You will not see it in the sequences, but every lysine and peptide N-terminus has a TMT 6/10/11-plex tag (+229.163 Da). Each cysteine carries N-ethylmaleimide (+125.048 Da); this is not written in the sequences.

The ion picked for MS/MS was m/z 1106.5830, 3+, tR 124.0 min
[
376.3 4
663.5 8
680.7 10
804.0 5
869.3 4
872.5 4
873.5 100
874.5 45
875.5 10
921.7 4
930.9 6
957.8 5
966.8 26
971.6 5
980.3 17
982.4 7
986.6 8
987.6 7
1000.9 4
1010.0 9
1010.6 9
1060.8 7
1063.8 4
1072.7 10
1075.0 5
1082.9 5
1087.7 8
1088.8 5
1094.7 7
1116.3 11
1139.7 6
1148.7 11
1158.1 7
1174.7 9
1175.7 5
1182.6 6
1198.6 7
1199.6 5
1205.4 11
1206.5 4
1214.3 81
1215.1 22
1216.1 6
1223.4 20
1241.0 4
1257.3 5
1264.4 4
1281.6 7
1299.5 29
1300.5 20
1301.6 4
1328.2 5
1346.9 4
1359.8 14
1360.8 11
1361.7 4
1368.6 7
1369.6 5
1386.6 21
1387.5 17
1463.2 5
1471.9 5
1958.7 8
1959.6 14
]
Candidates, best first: {"FVVEDYDTTSPNDFVGQSTLPLSSLK": 0.90}
Mods: only the fixed ones; Calculated mass: 3316.7120 Da; Matched intensity: 73%; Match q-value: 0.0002; From protein: 1-phosphatidylinositol 4,5-bisphosphate phosphodiesterase delta-3 (Plcd3, Q8K2J0); Residues the ladder does not order: F1-Y6, D7-T8, P11-D13, F14-V15, G16-Q17, P21-L22, S23-L25
Fragment annotation:
873.5	y6
1214.3	b20-H2O 2+
874.5	y6 isotope
1299.5	b9
966.8	y16 2+
1386.6	b10
1223.4	b20 2+
1300.5	b9 isotope
980.3	b15 2+
1387.5	b10 isotope
1359.8	y11
1116.3	b18 2+
1360.8	y11 isotope
1072.7	b17 2+
680.7	y11 2+
1174.7	y9
1010.0	y17 2+
986.6	y7
1087.7	y8
663.5	y4
982.4	b6
1281.6	b9-H2O
1060.8	y18 2+
1368.6	b10-H2O
1198.6	b8
1471.9	b25 2+
804.0	y13 2+
1199.6	b8 isotope
1175.7	y9 isotope
1328.2	b22 2+
1088.8	y8 isotope
1369.6	b10-H2O isotope
376.3	y1
1000.9	y17-H2O 2+

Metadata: The biological material was derived from Mus musculus. Proteins were proteolysed with trypsin. Fragment spectra were generated by CID and measured on LTQ Orbitrap Velos. Low-resolution MS/MS; allow 0.5 m/z on fragment masses.